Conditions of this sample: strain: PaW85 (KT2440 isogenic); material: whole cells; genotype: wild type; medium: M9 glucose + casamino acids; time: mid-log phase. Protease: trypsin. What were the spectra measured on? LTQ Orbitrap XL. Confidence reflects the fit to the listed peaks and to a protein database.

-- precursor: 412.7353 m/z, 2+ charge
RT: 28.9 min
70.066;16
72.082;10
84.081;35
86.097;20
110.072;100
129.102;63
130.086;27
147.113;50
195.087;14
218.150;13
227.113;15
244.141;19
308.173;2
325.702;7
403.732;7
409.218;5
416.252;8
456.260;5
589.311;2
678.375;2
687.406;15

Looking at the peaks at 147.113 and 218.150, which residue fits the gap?
Gap of 71.037 observed, consistent with residue mass 71.037 for alanine (A).

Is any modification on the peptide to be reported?
No modifications to list.

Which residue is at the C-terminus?
The residue is lysine (K).

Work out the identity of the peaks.
110.07 [imm. H] | 129.10 [y1-18] | 147.11 [y1] | 84.08 [imm. K-17] | 130.09 [y1-17] | 86.10 [imm. L/I] | 70.07 [imm. P] | 687.41 [y7] | 195.09 [b2] | 218.15 [y2] | 416.25 [y4] | 403.73 [precursor-18^2] | 409.22 [b4] | 589.31 [b6-18] | 308.17 [b3]

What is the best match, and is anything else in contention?
HGITPTAK
P(correct): 99%
Other possibilities: n/a

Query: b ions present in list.
b2, b3 and b4.

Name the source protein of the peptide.
Cytochrome bo(3) ubiquinol oxidase subunit 3 (cyoC, Q9WWR3), residues 170 to 177; the same sequence is also encoded elsewhere (other genes: 4).

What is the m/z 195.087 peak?
m/z 195.087, ion b2, the first 2 residues (HG), charge 1+.

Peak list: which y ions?
y1, y2, y4 and y7.